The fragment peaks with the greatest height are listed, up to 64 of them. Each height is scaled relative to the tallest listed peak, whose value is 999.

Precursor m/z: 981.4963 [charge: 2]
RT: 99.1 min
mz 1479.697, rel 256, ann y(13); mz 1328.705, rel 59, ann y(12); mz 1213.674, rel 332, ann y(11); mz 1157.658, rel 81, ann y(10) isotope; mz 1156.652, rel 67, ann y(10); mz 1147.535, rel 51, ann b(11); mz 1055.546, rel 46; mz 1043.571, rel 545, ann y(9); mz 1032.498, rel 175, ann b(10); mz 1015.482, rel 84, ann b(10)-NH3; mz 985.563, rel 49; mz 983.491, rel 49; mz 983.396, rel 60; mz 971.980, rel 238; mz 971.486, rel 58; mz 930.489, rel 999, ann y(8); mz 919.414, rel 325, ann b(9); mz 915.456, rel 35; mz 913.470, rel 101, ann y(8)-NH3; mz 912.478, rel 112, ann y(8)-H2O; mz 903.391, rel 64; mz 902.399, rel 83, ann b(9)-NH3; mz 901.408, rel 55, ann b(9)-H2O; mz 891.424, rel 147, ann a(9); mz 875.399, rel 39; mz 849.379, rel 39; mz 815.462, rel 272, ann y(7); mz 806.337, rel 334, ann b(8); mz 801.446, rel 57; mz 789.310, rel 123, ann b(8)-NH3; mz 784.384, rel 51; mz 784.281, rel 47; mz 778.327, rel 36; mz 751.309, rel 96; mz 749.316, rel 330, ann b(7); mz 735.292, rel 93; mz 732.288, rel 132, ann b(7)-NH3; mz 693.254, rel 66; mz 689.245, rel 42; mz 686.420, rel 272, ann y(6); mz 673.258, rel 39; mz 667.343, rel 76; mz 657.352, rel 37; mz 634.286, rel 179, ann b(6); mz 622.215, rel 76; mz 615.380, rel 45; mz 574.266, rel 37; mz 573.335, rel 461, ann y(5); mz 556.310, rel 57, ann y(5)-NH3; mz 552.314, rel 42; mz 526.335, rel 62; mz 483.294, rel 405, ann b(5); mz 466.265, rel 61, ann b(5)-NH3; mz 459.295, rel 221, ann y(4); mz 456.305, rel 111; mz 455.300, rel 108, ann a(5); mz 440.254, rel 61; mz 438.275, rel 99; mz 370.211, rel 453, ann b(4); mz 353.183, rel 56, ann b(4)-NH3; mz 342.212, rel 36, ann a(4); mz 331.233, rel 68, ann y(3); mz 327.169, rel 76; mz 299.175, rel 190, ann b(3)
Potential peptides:
#1 ALNALC(+47.98)DGLIDELNQALK | 0.90
PTMs: trioxidation on C6; Calculated mass: 1960.9776 Da; Mass error: +0.2 ppm; Explained intensity: 79%; Bond coverage: 13 of 17; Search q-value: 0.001; From protein: Enoyl-CoA hydratase, mitochondrial (ECHS1, P30084); Residues: 57-74; Species: Homo sapiens; Order not fixed by the main ion series: A1-N3, A16-K18

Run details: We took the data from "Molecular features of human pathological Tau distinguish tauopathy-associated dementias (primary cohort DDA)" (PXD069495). Organism of origin: Homo sapiens. Cortex homogenised, sarkosyl-insoluble fraction isolated by ultracentrifugation, FASP trypsin digestion with acrylamide alkylation, C18 desalting; nanoElute C18 90 min gradient on timsTOF Pro in DDA-PASEF mode. Sample conditions: material: cerebral cortex; clinical group: chronic traumatic encephalopathy; extract: sarkosyl-insoluble fraction. Digest: trypsin. What were the spectra measured on? timsTOF Pro.